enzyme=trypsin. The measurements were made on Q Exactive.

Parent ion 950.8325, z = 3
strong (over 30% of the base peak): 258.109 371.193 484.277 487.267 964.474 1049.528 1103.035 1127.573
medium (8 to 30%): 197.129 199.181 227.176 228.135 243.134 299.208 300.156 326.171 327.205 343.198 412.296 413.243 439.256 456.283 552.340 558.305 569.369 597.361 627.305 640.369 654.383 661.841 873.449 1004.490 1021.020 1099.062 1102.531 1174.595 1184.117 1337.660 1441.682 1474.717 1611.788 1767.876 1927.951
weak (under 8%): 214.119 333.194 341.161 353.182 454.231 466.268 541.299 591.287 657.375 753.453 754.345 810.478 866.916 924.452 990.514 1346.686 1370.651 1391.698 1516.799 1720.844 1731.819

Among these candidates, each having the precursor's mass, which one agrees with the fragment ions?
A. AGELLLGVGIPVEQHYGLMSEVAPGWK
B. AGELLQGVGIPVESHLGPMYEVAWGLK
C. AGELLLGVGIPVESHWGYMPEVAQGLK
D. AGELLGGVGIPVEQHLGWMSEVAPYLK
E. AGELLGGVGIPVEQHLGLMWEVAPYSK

A, peptide AGELLLGVGIPVEQHYGLMSEVAPGWK.

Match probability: 99%
Peak labels: PV internal 197.129, LL-CO internal 199.181, GVG internal 214.119, LL internal 227.176, EL internal 243.134, b3 258.109, GEL internal 300.156, PVE internal 326.171, LGVG internal 327.205, y2 333.194, PGW internal 341.161, a4 343.198, b4-H2O 353.182, b4 371.193, GELL internal 413.243, IPVE internal 439.256, PVEQ internal 454.231, a5 456.283, b5-H2O 466.268, b5 484.277, y4 487.267, y5 558.305, a6 569.369, PVEQH internal 591.287, b6 597.361, b7 654.383, y6 657.375, b8 753.453, PVEQHY internal 754.345, b9 810.478, y8 873.449, y17^2+ 964.474, y9 1004.490, y18^2+ 1021.020, y19^2+ 1049.528, y20^2+ 1099.062, y21^2+ 1127.573, y11 1174.595, y22^2+ 1184.117, y12 1337.660, y13 1474.717, y15 1731.819, y17 1927.951